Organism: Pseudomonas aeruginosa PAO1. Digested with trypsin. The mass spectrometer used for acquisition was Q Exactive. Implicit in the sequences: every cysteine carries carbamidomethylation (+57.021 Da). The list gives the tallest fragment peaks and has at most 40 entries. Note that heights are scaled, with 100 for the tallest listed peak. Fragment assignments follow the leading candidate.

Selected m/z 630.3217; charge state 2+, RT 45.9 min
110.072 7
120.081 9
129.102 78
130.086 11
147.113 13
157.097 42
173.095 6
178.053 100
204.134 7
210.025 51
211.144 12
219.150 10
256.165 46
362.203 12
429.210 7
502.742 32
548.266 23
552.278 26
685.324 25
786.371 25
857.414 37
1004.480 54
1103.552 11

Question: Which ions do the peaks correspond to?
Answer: 129.10 is a2 | 1004.48 is y9 | 256.17 is b3 | 157.10 is b2 | 857.41 is y8 | 502.74 is y9^2 | 552.28 is y10^2 | 786.37 is y7 | 685.32 is y6 | 548.27 is y5 | 147.11 is y1 | 362.20 is y3 | 1103.55 is y10 | 130.09 is y1-NH3 | 120.08 is imm F | 429.21 is y8^2 | 110.07 is imm H

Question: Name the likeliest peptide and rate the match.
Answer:
  GVVFATHADSQK - near certain, 99%

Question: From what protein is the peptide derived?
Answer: Probable pyridoxamine 5'-phosphate oxidase (phzG2, Q820A5), residues 77 to 88 (other genes whose proteins hold it: 1).

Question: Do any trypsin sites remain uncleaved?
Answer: Zero.